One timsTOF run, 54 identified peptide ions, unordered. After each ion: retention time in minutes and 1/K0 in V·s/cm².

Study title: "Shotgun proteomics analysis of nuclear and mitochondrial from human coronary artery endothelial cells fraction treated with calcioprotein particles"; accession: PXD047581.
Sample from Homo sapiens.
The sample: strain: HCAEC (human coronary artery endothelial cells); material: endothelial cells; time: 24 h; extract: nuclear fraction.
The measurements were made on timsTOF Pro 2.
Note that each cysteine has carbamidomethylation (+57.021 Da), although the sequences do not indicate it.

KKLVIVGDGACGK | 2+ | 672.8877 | 9.5 min | 0.965
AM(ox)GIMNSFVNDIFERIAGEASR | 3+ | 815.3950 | 52.1 min | 0.959
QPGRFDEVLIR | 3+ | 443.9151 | 23.5 min | 0.773
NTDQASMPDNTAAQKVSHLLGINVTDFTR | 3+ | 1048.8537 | 44.7 min | 1.076
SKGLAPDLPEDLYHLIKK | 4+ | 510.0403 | 39.0 min | 0.781
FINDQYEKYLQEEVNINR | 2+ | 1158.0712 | 38.4 min | 1.220
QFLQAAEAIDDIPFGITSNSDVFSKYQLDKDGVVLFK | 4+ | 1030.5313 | 51.6 min | 1.198
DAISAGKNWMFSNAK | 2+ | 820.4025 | 29.2 min | 1.071
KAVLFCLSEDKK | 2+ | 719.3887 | 16.7 min | 0.999
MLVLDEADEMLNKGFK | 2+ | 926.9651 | 45.0 min | 1.166
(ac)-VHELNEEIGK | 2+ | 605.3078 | 20.4 min | 0.918
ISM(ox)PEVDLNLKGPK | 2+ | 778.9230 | 27.4 min | 1.050
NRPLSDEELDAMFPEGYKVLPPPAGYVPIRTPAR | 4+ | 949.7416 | 44.7 min | 1.065
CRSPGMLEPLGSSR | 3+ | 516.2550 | 18.0 min | 0.786
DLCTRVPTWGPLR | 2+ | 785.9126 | 33.5 min | 1.037
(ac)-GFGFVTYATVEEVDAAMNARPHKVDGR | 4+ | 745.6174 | 49.6 min | 0.936
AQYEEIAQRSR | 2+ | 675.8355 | 11.4 min | 0.969
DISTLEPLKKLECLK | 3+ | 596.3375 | 37.5 min | 0.860
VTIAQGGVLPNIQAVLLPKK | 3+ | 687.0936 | 45.9 min | 0.932
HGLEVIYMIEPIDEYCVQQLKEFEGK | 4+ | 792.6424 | 49.4 min | 0.985
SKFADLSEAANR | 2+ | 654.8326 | 13.9 min | 0.937
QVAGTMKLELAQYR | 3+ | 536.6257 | 24.9 min | 0.795
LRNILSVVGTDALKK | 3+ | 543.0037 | 29.6 min | 0.846
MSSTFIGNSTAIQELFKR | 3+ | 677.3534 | 43.2 min | 0.908
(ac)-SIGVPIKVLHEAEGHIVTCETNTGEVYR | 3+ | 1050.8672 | 43.0 min | 1.144
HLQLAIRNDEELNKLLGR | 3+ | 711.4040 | 32.9 min | 0.951
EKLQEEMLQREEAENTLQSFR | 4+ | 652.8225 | 29.5 min | 0.857
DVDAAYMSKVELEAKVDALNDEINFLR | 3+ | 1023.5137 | 48.7 min | 1.114
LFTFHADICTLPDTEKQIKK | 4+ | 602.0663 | 31.0 min | 0.853
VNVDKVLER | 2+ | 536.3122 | 14.9 min | 0.867
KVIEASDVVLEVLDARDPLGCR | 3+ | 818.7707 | 46.5 min | 1.044
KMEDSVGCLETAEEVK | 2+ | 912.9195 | 21.0 min | 1.096
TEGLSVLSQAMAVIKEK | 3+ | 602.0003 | 45.1 min | 0.877
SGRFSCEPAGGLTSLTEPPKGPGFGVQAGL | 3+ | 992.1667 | 41.6 min | 1.024
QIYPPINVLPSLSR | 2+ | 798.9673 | 45.4 min | 1.037
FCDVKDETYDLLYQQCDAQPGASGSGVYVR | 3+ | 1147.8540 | 38.2 min | 1.058
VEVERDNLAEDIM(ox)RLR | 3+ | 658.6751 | 28.2 min | 0.875
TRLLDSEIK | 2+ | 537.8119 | 14.5 min | 0.886
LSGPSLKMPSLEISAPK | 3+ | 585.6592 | 37.6 min | 0.827
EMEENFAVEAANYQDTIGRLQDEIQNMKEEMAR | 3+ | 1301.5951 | 50.8 min | 1.129
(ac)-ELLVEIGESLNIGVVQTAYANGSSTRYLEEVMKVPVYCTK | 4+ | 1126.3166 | 48.5 min | 1.200
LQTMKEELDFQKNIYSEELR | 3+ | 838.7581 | 32.9 min | 0.981
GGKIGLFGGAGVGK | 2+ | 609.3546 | 20.2 min | 0.915
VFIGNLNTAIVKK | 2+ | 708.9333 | 29.1 min | 1.043
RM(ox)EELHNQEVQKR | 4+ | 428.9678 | 7.1 min | 0.737
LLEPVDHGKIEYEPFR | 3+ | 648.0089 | 29.1 min | 0.918
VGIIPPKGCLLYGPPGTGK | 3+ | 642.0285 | 33.7 min | 0.819
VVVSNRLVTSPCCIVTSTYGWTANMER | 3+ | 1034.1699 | 43.3 min | 1.117
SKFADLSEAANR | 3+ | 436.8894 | 14.0 min | 0.734
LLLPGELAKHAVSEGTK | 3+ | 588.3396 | 26.9 min | 0.879
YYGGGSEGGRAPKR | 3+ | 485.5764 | 7.3 min | 0.803
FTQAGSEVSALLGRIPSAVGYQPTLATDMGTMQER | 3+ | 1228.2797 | 49.5 min | 1.137
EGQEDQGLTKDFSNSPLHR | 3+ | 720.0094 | 20.7 min | 0.950
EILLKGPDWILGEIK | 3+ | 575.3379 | 47.2 min | 0.804